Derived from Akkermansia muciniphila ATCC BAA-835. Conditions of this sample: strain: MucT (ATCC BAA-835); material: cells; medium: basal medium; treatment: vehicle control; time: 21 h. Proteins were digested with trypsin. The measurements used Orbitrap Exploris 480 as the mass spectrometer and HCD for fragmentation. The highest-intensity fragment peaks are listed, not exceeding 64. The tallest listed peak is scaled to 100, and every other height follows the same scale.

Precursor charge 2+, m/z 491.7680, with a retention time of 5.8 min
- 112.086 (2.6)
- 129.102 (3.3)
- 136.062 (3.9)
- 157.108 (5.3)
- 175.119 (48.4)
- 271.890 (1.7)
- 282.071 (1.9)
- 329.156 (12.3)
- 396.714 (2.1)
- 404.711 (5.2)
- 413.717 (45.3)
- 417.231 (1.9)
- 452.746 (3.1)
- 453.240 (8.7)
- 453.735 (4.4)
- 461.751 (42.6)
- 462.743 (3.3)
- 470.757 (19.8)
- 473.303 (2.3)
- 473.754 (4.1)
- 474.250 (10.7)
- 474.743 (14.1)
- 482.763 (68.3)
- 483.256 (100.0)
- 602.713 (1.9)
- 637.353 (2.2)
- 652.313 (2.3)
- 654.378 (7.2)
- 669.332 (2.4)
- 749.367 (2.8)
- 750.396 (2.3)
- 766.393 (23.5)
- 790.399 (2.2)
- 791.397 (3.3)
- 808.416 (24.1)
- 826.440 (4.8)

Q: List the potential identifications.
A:
* RGDVHSRR (confidence 90%)

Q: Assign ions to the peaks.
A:
- 112.086: R-NH3 immonium
- 157.108: y1-H2O
- 175.119: y1
- 329.156: b3
- 404.711: b7²⁺
- 413.717: y7²⁺
- 482.763: p-H2O²⁺
- 483.256: p-NH3²⁺
- 637.353: y5-NH3
- 652.313: b6
- 654.378: y5
- 790.399: b7-H2O
- 791.397: b7-NH3
- 808.416: b7

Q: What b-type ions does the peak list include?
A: b3, b6 and b7.

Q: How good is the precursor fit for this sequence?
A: Against the calculated m/z of 491.7681, the error is -0.2 ppm.

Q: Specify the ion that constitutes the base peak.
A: The peak at m/z 483.256 comes from p-NH3²⁺, that is, the whole peptide after loss of ammonia.